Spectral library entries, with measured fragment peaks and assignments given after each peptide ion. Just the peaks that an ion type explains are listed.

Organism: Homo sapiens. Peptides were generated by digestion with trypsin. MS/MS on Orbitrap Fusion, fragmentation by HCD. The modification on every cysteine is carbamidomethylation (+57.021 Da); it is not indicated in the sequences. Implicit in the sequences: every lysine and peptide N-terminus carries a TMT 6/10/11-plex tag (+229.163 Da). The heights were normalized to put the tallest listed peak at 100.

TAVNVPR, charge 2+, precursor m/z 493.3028
158.09	11	y1-NH3
175.12	25	y1
214.12	5	VN internal
230.17	47	tag ion
255.14	68	y2-NH3
272.17	29	y2
303.22	7	a1
331.22	13	b1
371.24	5	y3
374.26	5	a2
402.25	28	b2
473.33	7	a3
485.28	8	y4
501.32	29	b3
584.35	6	y5
587.37	9	a4
615.36	100	b4
655.39	20	y6
686.44	23	a5
714.43	30	b5
Confidence: high

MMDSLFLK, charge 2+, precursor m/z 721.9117
120.08	49	Imm-F
230.17	100	tag ion
333.21	15	a1
361.21	17	b1
376.27	40	y1
489.36	20	y2
607.28	24	b3
636.43	15	y3
694.31	16	b4
807.39	22	b5
836.55	15	y5
954.45	22	b6
1082.61	10	y7
Confidence: high

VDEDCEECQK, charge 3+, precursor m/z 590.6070
133.04	67	Imm-C(cam)
230.17	83	tag ion
244.16	7	y2-NH3 2+
272.07	8	CE-H2O internal
290.08	8	CE internal
301.24	11	a1
329.24	20	b1
376.27	100	y1
444.26	44	b2
486.32	7	y2-H2O
487.31	40	y2-NH3
504.33	60	y2
545.31	9	a3
573.31	37	b3
647.34	7	y3-NH3
664.36	55	y3
688.33	100	b4
775.40	9	y4-H2O
793.41	17	y4
820.37	26	a5
848.36	34	b5
949.41	17	a6
977.41	31	b6
1078.46	8	a7
1106.45	11	b7
Confidence: high

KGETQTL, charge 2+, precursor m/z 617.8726
132.10	15	y1
230.17	92	tag ion
233.15	20	y2
428.77	10	b4-H2O 2+
437.77	51	b4 2+
501.80	100	b5 2+
543.32	14	b6-H2O 2+
552.33	37	b6 2+
608.87	25	precursor-H2O 2+
609.36	37	precursor-NH3 2+
773.48	24	b3
874.54	13	b4
1002.59	11	b5
Confidence: fairly high

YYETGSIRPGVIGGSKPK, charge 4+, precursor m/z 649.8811
136.08	17	Imm-Y
155.08	9	PG internal
230.17	100	tag ion
254.15	7	PGV internal
365.24	8	a1
376.28	22	y1
393.23	13	b1
473.33	33	y2
516.34	16	y6 2+
556.30	7	b2
572.88	12	y7 2+
600.32	22	b8 2+
638.06	12	y15 3+
685.34	12	b3
699.45	43	y10 2+
735.43	17	y17 3+
843.41	8	b5
912.43	7	b6-H2O
930.44	15	b6
Confidence: high